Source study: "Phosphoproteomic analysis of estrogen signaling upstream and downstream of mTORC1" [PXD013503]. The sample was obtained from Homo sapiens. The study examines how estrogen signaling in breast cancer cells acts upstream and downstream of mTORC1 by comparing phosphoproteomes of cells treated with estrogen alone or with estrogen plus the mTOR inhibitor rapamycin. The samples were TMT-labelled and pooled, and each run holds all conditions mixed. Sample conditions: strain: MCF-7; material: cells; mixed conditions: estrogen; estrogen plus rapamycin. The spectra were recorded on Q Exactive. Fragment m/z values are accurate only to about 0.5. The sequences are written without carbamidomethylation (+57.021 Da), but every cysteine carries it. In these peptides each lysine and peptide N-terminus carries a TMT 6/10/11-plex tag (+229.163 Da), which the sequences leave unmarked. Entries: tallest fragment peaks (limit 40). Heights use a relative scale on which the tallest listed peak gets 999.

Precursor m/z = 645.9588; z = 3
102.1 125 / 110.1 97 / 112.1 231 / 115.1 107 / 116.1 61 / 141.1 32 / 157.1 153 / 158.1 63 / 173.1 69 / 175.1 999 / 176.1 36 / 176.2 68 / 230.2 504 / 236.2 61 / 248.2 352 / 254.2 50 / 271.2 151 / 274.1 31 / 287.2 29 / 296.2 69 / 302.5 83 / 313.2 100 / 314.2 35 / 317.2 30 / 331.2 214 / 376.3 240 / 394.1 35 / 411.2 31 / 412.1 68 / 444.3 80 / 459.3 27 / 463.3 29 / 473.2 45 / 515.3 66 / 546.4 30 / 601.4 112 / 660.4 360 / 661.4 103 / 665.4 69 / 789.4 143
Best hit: ERMYEEQS(+79.97)QDRR (tentative); or ERMY(+79.97)EEQSQDRR (tentative)
Source protein: E3 ubiquitin-protein ligase CBL-B (CBLB, Q13191) | Protein positions: 130-141 | Precursor neutral mass: 1934.855 Da
Annotated peaks, assuming the first:
102.1 125 = n/a / 110.1 97 = n/a / 112.1 231 = n/a / 115.1 107 = n/a / 116.1 61 = n/a / 141.1 32 = n/a / 157.1 153 = y1-H2O / 158.1 63 = n/a / 173.1 69 = n/a / 175.1 999 = y1 / 176.1 36 = n/a / 176.2 68 = n/a / 230.2 504 = n/a / 236.2 61 = n/a / 248.2 352 = n/a / 254.2 50 = n/a / 271.2 151 = n/a / 274.1 31 = n/a / 287.2 29 = n/a / 296.2 69 = n/a / 302.5 83 = n/a / 313.2 100 = y2-H2O / 314.2 35 = n/a / 317.2 30 = n/a / 331.2 214 = y2 / 376.3 240 = n/a / 394.1 35 = n/a / 411.2 31 = n/a / 412.1 68 = n/a / 444.3 80 = n/a / 459.3 27 = n/a / 463.3 29 = n/a / 473.2 45 = n/a / 515.3 66 = n/a / 546.4 30 = n/a / 601.4 112 = n/a / 660.4 360 = n/a / 661.4 103 = n/a / 665.4 69 = n/a / 789.4 143 = y11 2+